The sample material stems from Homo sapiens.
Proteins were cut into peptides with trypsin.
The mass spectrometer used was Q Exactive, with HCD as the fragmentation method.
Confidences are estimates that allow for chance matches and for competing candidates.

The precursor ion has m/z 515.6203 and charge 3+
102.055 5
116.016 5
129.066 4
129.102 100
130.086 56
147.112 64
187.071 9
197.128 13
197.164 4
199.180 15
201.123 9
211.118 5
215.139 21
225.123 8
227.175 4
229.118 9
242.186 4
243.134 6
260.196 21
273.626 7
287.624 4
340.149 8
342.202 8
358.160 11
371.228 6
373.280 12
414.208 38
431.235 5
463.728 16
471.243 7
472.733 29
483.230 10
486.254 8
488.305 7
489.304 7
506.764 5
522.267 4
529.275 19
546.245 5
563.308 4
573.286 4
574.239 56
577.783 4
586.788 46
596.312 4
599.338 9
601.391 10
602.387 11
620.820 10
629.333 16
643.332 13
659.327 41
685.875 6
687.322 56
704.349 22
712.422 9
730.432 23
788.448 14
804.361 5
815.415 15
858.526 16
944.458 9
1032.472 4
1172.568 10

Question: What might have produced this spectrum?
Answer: ARADC(cam)IKEIDLLK, probability 99%

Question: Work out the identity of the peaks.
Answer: 102.055 [immonium E]; 129.102 [y1-H2O]; 130.086 [y1-NH3]; 147.112 [y1]; 187.071 [int AD]; 199.180 [int LL-CO]; 201.123 [int ID-CO]; 211.118 [b2-NH3]; 215.139 [int EI-CO]; 225.123 [int EI-H2O]; 227.175 [int LL]; 229.118 [int ID]; 242.186 [y2-H2O]; 243.134 [int EI]; 260.196 [y2]; 287.624 [b5 2+]; 340.149 [int EID-H2O]; 342.202 [int IDL]; 358.160 [int EID]; 371.228 [int IKE]; 373.280 [y3]; 414.208 [b4]; 463.728 [b8-H2O 2+]; 471.243 [int EIDL]; 472.733 [b8 2+]; 486.254 [int KEID]; 488.305 [y4]; 529.275 [b9 2+]; 546.245 [a5]; 574.239 [b5]; 577.783 [b10-H2O 2+]; 586.788 [b10 2+]; 601.391 [y5]; 643.332 [b11 2+]; 659.327 [a6]; 687.322 [b6]; 712.422 [y6-H2O]; 730.432 [y6]; 815.415 [b7]; 858.526 [y7]; 944.458 [b8]; 1172.568 [b10]

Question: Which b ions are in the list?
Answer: b4, b5, b6, b7, b8, b9, b10 and b11.

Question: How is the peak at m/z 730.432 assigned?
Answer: m/z 730.432 is assigned as y6, that is, the last 6 residues (EIDLLK), charge 1+.